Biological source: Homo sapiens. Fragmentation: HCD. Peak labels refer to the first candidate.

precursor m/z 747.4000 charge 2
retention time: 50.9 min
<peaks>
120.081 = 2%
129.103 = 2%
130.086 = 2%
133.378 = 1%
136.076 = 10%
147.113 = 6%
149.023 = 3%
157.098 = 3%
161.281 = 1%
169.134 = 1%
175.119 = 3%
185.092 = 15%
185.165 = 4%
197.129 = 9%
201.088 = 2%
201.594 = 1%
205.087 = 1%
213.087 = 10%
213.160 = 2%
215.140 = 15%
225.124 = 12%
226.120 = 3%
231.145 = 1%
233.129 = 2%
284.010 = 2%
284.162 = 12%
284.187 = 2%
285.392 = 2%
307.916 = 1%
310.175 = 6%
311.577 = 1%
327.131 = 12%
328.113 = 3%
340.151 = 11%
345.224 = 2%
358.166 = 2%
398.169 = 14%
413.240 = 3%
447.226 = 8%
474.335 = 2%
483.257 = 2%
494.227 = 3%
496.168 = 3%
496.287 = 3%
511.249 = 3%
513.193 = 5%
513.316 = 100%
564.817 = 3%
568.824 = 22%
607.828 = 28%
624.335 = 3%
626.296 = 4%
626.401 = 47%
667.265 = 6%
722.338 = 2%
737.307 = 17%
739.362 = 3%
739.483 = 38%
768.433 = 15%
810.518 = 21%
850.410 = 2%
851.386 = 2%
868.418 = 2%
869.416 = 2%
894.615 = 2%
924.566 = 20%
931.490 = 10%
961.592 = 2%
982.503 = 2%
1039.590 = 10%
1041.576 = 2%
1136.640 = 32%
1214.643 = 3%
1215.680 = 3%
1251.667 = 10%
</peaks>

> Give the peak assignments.
175.119 y1
185.092 int DP-28
213.087 int DP
215.140 a2
225.124 b2-18
226.120 int PAG
327.131 int PDN
328.113 int DPD
340.151 b3-18
345.224 y3
358.166 b3
398.169 int PDNA
496.287 y5-17
511.249 int PDNAL
513.316 y5
568.824 y11^2
624.335 int PDNALL
626.401 y6
667.265 b6-17
737.307 b7-18
739.483 y7
810.518 y8
851.386 b8-17
924.566 y9
1039.590 y10
1136.640 y11
1251.667 y12

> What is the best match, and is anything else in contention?
1. ELDPDNALLPAGLR (good, 90%)

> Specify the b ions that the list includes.
b3.

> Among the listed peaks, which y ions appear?
y1, y3, y5, y6, y7, y8, y9, y10, y11 and y12.

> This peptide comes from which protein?
Tropomodulin-1 (TMOD1, P28289), residues 36 to 49.